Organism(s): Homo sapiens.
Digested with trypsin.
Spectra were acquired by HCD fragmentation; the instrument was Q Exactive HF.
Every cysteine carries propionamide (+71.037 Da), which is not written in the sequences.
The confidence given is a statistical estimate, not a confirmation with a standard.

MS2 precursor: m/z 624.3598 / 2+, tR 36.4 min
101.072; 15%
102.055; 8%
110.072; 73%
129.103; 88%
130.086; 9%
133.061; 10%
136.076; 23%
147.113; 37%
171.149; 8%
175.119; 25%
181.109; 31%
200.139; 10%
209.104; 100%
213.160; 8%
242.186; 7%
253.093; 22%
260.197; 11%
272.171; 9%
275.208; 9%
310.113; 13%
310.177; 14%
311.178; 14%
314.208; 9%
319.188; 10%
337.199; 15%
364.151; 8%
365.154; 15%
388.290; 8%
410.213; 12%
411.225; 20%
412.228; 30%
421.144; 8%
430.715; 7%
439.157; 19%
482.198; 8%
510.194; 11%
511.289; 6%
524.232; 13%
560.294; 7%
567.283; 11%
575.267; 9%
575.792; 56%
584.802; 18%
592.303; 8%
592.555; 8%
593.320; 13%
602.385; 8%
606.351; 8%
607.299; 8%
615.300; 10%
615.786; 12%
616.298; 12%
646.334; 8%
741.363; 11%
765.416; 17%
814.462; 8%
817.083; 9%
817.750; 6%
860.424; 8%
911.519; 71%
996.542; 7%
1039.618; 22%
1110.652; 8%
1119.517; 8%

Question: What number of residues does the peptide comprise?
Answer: Its length is 11 residues.

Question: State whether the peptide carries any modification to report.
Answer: None to report.

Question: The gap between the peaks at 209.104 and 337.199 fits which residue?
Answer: Measured gap 128.095 versus residue mass 128.095: a match to lysine (K).

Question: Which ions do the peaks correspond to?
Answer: 147.113 -> y1, 275.208 -> y2, 388.290 -> y3, 602.385 -> y5, 814.462 -> y7, 911.519 -> y8, 1039.618 -> y9, 1110.652 -> y10, 209.104 -> b2, 337.199 -> b3, 646.334 -> b6, 860.424 -> b8, 430.715 -> b8^2, 129.103 -> y1-H2O, 130.086 -> y1-NH3, 319.188 -> b3-H2O, 181.109 -> a2, 524.232 -> int PPDVD, 110.072 -> imm(H)

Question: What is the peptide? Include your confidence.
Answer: HAKPPDVDLKK (firm)